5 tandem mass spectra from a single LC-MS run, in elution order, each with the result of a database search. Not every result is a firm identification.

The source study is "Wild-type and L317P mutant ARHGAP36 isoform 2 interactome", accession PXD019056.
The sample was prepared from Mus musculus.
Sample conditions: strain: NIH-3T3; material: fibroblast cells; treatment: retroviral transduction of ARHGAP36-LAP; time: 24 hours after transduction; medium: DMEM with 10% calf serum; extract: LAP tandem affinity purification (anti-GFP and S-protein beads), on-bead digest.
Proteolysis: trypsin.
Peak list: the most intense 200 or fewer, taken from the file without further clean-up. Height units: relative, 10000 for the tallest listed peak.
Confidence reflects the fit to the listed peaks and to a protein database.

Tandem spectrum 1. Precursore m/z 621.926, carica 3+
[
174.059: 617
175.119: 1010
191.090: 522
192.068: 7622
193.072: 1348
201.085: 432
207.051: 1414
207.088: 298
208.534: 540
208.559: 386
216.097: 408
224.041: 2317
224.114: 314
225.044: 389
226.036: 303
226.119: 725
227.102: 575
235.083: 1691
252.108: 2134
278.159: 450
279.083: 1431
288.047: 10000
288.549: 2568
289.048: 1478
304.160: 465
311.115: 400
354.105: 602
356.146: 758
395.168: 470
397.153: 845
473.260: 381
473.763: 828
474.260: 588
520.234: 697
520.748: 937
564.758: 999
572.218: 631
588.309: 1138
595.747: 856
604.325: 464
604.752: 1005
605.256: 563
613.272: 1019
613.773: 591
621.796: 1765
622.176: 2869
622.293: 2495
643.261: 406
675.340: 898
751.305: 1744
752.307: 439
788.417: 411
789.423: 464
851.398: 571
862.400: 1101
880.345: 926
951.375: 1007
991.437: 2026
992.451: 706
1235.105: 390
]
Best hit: AAPEESEAQAEGC[+71.0371]SEER
ID confidence: 0.90
Labelled peaks: [(175.119, "y1"), (304.160, "y2"), (520.234, "y4"), (751.305, "y6"), (880.345, "y7"), (951.375, "y8"), (252.108, "y4-NH3++"), (752.307, "y6 isotope")]

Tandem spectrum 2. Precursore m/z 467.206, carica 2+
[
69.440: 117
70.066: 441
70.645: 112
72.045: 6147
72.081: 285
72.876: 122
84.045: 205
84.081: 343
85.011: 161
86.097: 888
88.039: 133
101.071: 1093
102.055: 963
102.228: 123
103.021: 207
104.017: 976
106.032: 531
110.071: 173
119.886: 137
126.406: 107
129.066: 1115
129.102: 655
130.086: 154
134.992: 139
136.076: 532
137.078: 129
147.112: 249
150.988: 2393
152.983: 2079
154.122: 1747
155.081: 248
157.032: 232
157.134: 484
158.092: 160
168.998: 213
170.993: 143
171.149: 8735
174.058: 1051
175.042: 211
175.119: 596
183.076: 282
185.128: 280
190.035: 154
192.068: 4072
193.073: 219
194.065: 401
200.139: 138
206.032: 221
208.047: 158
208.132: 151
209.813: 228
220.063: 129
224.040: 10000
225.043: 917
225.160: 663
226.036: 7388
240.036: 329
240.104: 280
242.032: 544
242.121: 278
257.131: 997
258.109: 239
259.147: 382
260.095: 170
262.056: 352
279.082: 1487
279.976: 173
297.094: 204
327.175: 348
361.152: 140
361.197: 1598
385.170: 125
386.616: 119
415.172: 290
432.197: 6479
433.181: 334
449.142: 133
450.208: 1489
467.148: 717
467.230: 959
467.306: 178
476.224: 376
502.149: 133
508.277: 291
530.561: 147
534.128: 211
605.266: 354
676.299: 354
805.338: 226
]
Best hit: GAEAEDWR
ID confidence: 0.90
Labelled peaks: [(175.119, "y1"), (361.197, "y2"), (476.224, "y3"), (605.266, "y4"), (676.299, "y5"), (805.338, "y6"), (129.066, "b2"), (258.109, "b3"), (158.092, "y1-NH3"), (101.071, "a2"), (84.045, "E-H2O immonium"), (88.039, "D immonium"), (102.055, "E immonium")]

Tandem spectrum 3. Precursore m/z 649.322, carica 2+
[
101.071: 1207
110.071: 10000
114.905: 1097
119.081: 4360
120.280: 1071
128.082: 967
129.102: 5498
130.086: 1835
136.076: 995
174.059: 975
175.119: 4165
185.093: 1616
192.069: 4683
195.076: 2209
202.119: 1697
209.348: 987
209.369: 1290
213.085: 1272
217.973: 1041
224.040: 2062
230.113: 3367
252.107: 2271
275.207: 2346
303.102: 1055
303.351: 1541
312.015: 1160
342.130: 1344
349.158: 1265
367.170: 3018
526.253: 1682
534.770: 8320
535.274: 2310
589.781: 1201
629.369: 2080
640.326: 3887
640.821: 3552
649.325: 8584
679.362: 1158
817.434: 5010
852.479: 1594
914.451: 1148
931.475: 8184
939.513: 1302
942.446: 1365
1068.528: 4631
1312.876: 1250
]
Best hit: TQHNGMNNIIR
ID confidence: 0.99
Labelled peaks: [(175.119, "y1"), (629.369, "y5"), (817.434, "y7"), (931.475, "y8"), (1068.528, "y9"), (534.770, "y9++"), (230.113, "b2"), (367.170, "b3"), (914.451, "y8-NH3"), (526.253, "y9-NH3++"), (213.085, "b2-NH3"), (349.158, "b3-H2O"), (202.119, "a2"), (640.326, "precursor-H2O++"), (649.325, "precursor++"), (252.107, "internal-HN"), (101.071, "Q immonium"), (110.071, "H immonium"), (535.274, "y9++ isotope")]

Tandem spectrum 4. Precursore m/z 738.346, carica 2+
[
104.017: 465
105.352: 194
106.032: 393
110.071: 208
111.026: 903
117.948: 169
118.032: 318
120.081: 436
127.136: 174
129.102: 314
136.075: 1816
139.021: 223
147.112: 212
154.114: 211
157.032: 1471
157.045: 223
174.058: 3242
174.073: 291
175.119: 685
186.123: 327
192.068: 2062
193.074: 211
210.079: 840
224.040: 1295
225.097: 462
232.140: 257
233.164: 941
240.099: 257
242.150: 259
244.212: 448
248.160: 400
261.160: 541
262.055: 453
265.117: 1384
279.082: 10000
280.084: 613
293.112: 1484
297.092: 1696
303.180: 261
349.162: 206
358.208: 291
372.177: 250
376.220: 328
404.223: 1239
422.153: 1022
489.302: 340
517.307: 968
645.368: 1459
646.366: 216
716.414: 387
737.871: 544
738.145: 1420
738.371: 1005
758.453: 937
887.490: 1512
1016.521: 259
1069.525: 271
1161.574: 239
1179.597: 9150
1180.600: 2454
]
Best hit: [+42.0106]-MDWNEILEDIR
ID confidence: 0.90
Labelled peaks: [(175.119, "y1"), (645.368, "y5"), (758.453, "y6"), (887.490, "y7"), (174.058, "b1"), (646.366, "y5 isotope")]

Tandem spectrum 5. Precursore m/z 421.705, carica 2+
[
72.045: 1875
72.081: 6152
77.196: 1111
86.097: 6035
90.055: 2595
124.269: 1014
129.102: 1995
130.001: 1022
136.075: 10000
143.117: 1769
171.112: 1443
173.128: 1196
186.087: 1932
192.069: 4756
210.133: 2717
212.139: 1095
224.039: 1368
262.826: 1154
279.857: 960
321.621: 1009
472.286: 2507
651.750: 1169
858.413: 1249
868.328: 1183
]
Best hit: ANLQYYA
ID confidence: 0.80
Labelled peaks: [(90.055, "y1"), (186.087, "b2"), (72.045, "y1-H2O"), (86.097, "L/I immonium"), (136.075, "Y immonium")]